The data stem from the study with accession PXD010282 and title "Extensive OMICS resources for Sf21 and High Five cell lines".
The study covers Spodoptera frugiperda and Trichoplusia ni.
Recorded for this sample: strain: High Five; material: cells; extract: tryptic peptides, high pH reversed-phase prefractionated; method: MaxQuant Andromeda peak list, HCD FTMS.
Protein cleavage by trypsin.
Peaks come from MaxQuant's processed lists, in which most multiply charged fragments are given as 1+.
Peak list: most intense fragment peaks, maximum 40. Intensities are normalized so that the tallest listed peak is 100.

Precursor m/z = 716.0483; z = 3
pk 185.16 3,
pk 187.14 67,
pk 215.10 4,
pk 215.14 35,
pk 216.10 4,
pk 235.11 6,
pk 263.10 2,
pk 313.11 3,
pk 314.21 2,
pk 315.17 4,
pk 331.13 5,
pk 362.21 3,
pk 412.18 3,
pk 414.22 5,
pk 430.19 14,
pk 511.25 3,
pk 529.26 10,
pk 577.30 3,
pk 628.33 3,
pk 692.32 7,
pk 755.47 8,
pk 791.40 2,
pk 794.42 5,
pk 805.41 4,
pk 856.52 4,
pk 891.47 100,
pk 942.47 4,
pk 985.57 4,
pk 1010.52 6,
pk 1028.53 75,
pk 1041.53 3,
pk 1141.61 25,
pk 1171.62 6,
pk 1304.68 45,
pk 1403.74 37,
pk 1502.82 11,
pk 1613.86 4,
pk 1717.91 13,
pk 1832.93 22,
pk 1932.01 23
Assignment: TLVDSQVVYIHPSSALFNR - 99%
Modified residues: none
Chemical formula: C97H152N26O29
Monoisotopic mass: 2145.1219 Da
Intensity explained: 86%
Cleavages seen: 10 of 18
Observed mass: 2145.123 Da
Peaks accounted for: {"794.42": "y(7)", "891.47": "y(8) +P", "1028.53": "y(9) +H", "1141.61": "y(10) +I", "1304.68": "y(11) +Y", "1403.74": "y(12) +V", "1502.82": "y(13) +V", "1717.91": "y(15) +SQ", "1832.93": "y(16) +D", "1932.01": "y(17) +V", "215.14": "b(2) +TL", "314.21": "b(3) +V", "1010.52": "y(9)-H2O", "1613.86": "y(14)-NH3", "187.14": "a(2)", "215.10": "int(VD)", "216.10": "int(SQ)", "315.17": "int(SQV)", "331.13": "int(DSQ)", "362.21": "int(VVY)", "430.19": "int(VDSQ)"}